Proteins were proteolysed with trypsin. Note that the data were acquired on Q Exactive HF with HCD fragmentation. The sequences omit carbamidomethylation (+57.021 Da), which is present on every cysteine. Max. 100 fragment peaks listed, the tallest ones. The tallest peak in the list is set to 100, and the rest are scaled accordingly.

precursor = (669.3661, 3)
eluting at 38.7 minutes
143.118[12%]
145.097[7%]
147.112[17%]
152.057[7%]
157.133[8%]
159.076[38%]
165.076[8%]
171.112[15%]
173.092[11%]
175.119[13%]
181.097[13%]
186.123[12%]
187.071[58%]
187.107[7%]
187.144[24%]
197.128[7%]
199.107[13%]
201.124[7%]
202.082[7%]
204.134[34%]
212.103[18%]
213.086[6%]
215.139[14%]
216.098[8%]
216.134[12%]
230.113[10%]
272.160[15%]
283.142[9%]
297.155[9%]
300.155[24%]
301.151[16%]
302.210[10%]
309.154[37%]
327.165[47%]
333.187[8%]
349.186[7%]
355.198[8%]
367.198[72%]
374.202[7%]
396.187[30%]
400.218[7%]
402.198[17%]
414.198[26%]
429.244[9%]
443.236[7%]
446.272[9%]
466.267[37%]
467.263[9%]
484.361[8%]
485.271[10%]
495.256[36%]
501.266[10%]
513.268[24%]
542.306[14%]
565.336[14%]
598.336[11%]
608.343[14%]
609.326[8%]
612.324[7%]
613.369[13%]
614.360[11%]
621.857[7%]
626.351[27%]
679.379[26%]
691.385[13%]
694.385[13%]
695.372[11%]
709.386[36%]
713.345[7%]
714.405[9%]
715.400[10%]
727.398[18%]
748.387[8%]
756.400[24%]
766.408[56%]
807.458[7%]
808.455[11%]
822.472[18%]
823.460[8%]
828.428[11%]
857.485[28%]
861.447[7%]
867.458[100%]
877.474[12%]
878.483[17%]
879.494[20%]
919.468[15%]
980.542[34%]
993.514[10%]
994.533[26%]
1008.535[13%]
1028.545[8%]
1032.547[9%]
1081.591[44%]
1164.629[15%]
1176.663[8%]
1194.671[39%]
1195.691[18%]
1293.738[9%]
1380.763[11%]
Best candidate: N[+0.9840]AIPTQSVLTITSNVVYGK
Est. probability: 95%
Mods: deamidation on N1; Molecular formula: C89H148N22O30; Intensity explained: 51%; Backbone bonds with an ion: 15 of 18; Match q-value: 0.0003; Measured neutral mass: 2005.076 Da; Order taken from the database: N1-A2, P4-Q6
Annotated peaks: y1+ at 147.112, a2+ at 159.076, y2-H2O+ at 186.123, b2+ at 187.071, y2-NH3+ at 187.107, y2+ at 204.134, a3+ at 272.160, int(SNV-H2O) at 283.142, b3+ at 300.155, int(SNV) at 301.151, int(PTQ-H2O) at 309.154, int(PTQ) at 327.165, y3-H2O+ at 349.186, y3+ at 367.198, int(SNVV) at 400.218, int(TSNV) at 402.198, int(PTQS) at 414.198, y4+ at 466.267, int(PTQSV) at 513.268, y5+ at 565.336, int(PTQSVL) at 626.351, y6+ at 679.379, b7+ at 713.345, y7+ at 766.408, y8+ at 867.458, y9+ at 980.542, b10-H2O+ at 1008.535, y10+ at 1081.591, y11-H2O+ at 1176.663, y11+ at 1194.671, y12+ at 1293.738, y13+ at 1380.763